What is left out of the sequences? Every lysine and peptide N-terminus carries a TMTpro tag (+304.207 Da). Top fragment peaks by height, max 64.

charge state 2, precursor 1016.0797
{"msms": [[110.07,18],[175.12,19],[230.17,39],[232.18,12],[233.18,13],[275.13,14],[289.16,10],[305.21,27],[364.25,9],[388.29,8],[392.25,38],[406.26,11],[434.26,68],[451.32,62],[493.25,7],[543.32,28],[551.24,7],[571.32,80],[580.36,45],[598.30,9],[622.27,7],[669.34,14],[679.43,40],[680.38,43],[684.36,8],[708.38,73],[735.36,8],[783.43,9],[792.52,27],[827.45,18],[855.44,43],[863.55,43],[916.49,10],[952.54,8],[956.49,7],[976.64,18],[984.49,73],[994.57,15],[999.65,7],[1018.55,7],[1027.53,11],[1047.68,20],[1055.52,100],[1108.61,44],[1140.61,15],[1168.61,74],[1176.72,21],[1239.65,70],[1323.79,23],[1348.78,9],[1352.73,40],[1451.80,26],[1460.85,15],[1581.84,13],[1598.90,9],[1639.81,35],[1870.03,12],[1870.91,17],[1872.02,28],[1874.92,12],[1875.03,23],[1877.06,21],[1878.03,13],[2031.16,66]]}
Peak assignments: 110.07 -> imm(H); 275.13 -> HH internal; 305.21 -> intact tag; 406.26 -> a1; 434.26 -> b1; 451.32 -> y1; 543.32 -> a2; 551.24 -> HHFE internal; 571.32 -> b2; 580.36 -> y2; 679.43 -> y3; 680.38 -> a3; 708.38 -> b3; 792.52 -> y4; 827.45 -> a4; 855.44 -> b4; 863.55 -> y5; 956.49 -> a5; 976.64 -> y6; 984.49 -> b5; 1027.53 -> a6; 1047.68 -> y7; 1055.52 -> b6; 1140.61 -> a7; 1168.61 -> b7; 1176.72 -> y8; 1239.65 -> b8; 1323.79 -> y9; 1352.73 -> b9; 1451.80 -> b10; 1460.85 -> y10; 2031.16 -> prec
Assignment: EHHFEAIALVEK
Est. probability: 99%
Modifications: only the fixed ones
Formula: C81[13C]14H149N19[15N]4O25
Monoisotopic mass: 2030.1446 Da
Mass error: +0.1 ppm
Intensity explained: 71%
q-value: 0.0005
Protein match: Aflatoxin B1 aldehyde reductase member 2 (AKR7A2, O43488)
Position in protein: 267-278
Protein's organism: Homo sapiens
Neutral mass: 2030.145 Da
Residues whose order the peaks leave open: none

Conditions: Derived from Homo sapiens. The study seeks molecular signatures of myocardial recovery (reverse remodeling) after left ventricular assist device support in heart failure. Paired pre- and post-LVAD myocardial samples from responders and non-responders, plus non-failing control hearts, were profiled by RNA-seq and TMT proteomics and phosphoproteomics, with follow-up in rodent cardiomyocytes and engineered heart tissues. The digestion used trypsin. Data were collected on Q Exactive HF-X. Fragment m/z values are singly charged equivalents where a charge could be assigned, and as recorded otherwise.